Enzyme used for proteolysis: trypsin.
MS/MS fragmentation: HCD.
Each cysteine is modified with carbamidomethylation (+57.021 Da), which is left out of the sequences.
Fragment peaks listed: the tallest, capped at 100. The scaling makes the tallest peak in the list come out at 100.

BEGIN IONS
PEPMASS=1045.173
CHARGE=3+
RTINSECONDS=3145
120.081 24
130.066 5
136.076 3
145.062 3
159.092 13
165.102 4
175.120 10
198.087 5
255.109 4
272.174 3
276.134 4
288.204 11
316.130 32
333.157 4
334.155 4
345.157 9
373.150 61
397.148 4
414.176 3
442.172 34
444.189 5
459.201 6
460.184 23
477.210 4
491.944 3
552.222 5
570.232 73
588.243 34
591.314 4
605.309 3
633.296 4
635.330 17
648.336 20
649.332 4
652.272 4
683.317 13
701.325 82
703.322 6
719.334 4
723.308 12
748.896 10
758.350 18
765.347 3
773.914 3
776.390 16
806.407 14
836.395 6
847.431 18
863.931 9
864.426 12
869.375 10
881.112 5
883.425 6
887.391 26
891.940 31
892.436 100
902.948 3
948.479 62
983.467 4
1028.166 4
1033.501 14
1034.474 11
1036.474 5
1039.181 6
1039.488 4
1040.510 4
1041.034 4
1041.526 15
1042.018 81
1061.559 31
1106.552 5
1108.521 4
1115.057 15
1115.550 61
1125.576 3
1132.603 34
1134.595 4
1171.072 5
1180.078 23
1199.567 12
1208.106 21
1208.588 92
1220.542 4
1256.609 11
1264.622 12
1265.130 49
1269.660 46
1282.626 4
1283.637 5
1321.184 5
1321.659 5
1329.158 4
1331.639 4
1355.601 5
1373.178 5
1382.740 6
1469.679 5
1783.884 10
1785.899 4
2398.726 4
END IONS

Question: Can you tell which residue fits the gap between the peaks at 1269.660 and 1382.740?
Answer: The interval measures 113.080 and matches leucine or isoleucine (L/I), residue mass 113.084.

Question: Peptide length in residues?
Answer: 29 amino acid residues.

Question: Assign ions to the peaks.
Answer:
y_1 +R	175.12
y_2 +L	288.20
y_5 +SSE	591.31
y_6 +G	648.34
y_7 +Q	776.39
y_8 +A	847.43
y_9 +T	948.48
y_10 +L	1061.56
y_11 +A	1132.60
y_12 +H	1269.66
y_12++	635.33
y_13 +I	1382.74
y_14++ +N	748.90
y_15++ +D	806.41
y_16++ +N[Deamidated]	863.93
y_17 +G	1783.88
y_17++	892.44
y_19++ +WL	1042.02
y_20++ +F	1115.55
y_21++ +E	1180.08
y_22++ +G	1208.59
y_23++ +L	1265.13
y_24++ +Q	1329.16
b_3 +QGF	333.16
b_5 +GS	477.21
y_17-H2O++	883.43
y_19-NH3++	1033.50
y_20-H2O++	1106.55
y_21-H2O++	1171.07
y_22-H2O++	1199.57
y_23-NH3++	1256.61
b_3-NH3	316.13
b_4-NH3	373.15
b_5-H2O	459.20
b_5-NH3	460.18
b_6-NH3	588.24
b_7-NH3	701.33
b_8-NH3	758.35
b_9-NH3	887.39
b_10-NH3	1034.47
b_11-NH3	1220.54
p-H2O+++	1039.18
p-NH3+++	1039.49
internal GS	145.06
internal FW	334.16
imm. F	120.08
imm. W	159.09
y_16++ isotope	864.43

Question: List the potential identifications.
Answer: {"QGFGSQLGEFWLGN[Deamidated]DNIHALTAQGSSELR": 0.98}

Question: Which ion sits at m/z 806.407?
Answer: m/z 806.407 is identified as y_15++, representing the last 15 residues (DNIHALTAQGSSELR), charge 2+.

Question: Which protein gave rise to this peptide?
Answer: Ficolin-1 (FCN1, O00602), residues 177 to 205.

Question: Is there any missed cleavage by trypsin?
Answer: No missed sites.

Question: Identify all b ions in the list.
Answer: b3 and b5.